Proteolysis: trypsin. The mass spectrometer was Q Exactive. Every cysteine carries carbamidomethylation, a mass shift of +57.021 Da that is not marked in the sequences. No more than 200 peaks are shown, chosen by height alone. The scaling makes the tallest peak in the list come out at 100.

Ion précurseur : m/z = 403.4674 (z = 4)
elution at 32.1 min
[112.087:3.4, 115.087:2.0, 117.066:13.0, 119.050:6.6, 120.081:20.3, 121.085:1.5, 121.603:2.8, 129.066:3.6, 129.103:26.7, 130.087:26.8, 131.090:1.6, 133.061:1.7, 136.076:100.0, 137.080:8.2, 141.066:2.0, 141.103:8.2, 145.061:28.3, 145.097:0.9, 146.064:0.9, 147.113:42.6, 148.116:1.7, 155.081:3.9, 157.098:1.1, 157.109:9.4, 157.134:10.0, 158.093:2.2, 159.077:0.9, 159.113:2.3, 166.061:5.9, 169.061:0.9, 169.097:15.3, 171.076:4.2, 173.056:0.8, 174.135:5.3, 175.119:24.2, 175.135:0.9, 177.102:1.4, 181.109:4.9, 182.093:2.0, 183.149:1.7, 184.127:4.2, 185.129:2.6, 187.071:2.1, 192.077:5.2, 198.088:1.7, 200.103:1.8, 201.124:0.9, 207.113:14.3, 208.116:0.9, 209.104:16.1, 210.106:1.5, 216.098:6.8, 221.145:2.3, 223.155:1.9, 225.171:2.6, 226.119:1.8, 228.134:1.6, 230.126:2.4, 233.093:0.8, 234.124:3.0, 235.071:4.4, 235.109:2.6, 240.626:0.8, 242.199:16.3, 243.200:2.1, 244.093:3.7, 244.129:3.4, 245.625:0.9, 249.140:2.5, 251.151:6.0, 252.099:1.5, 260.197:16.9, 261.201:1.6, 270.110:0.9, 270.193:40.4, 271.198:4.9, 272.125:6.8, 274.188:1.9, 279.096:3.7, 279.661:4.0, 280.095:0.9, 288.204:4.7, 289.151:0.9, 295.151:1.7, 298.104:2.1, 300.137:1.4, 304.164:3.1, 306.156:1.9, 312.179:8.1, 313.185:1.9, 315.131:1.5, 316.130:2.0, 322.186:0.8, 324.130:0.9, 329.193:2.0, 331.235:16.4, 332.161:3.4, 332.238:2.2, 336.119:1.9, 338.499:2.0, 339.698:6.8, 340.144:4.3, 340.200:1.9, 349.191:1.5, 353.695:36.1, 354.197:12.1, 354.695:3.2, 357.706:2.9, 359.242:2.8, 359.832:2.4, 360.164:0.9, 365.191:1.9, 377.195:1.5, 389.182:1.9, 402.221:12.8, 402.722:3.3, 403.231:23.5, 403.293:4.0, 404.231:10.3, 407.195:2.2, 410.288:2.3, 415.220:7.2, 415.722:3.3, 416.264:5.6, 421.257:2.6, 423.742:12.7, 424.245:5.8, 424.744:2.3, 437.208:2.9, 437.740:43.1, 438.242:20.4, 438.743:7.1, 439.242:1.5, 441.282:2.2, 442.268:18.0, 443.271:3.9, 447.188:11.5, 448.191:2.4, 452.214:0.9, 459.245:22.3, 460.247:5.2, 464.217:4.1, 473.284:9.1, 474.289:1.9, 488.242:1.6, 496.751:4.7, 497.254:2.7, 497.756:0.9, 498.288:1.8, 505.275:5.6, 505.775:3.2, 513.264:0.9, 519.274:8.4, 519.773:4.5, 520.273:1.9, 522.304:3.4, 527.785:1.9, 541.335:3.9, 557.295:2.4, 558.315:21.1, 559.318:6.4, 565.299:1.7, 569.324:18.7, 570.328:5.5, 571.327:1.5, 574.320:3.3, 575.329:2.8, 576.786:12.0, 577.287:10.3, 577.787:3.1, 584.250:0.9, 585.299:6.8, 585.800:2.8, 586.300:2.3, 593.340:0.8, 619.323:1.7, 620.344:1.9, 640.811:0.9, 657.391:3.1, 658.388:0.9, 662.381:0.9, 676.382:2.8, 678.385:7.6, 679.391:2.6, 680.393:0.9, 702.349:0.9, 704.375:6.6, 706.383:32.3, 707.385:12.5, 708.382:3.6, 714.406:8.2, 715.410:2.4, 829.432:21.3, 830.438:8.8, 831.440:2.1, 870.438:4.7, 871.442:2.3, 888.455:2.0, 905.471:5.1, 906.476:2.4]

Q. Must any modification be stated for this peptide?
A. No, none to report.

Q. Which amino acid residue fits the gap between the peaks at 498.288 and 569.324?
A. The two peaks differ by 71.036; this matches alanine (A), residue mass 71.037.

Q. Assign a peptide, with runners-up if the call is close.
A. RIPMAHPAYDQAIK
Assignment confidence: almost certain, 99%

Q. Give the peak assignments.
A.
112.09	Imm-R-NH3
129.10	y(1)-H2O
130.09	y(1)-NH3
131.09	y(1)-NH3 M+1
136.08	Imm-Y
137.08	Imm-Y M+1
141.10	internal-PA-CO
147.11	y(1)
148.12	y(1) M+1
157.13	internal-AI-CO
169.10	internal-PA
175.12	b(3)-H2O²⁺
181.11	internal-AH-CO
184.13	b(3)²⁺
185.13	internal-AI
200.10	internal-QA
207.11	internal-AY-CO
208.12	internal-AY-CO M+1
209.10	internal-AH
210.11	internal-AH M+1
235.11	internal-AY
242.20	a(2)
243.20	a(2) M+1
244.09	internal-DQ
260.20	y(2)
261.20	y(2) M+1
270.19	b(2)
271.20	b(2) M+1
279.10	internal-YD
300.14	internal-PMA
306.16	internal-AHP
313.19	internal-QAI
315.13	internal-DQA
331.24	y(3)
332.16	internal-PAY
332.24	y(3) M+1
340.14	internal-MAH
353.70	b(6)²⁺
354.20	b(6)²⁺ M+1
354.70	b(6)²⁺ M+2
377.20	internal-AHPA
437.74	b(8)²⁺
438.24	b(8)²⁺ M+1
438.74	b(8)²⁺ M+2
439.24	b(8)²⁺ M+3
441.28	y(4)-H2O
442.27	y(4)-NH3
443.27	y(4)-NH3 M+1
447.19	internal-PAYD
448.19	internal-PAYD M+1
498.29	b(4)
519.27	b(9)²⁺
519.77	b(9)²⁺ M+1
520.27	b(9)²⁺ M+2
569.32	b(5)
570.33	b(5) M+1
571.33	b(5) M+2
574.32	y(5)
576.79	b(10)²⁺
577.29	b(10)²⁺ M+1
577.79	b(10)²⁺ M+2
640.81	b(11)²⁺
678.39	a(6)
679.39	a(6) M+1
680.39	a(6) M+2
706.38	b(6)
707.39	b(6) M+1
708.38	b(6) M+2
888.46	y(8)-NH3
905.47	y(8)
906.48	y(8) M+1
Looks chimeric with: SGAYDGVVFHR, charge 3, m/z 403.20; its peaks: b(2) 145.06, b(3) 216.10, y(2) 312.18, y(3) 459.25, y(4) 558.32, y(6) 714.41, y(7) 829.43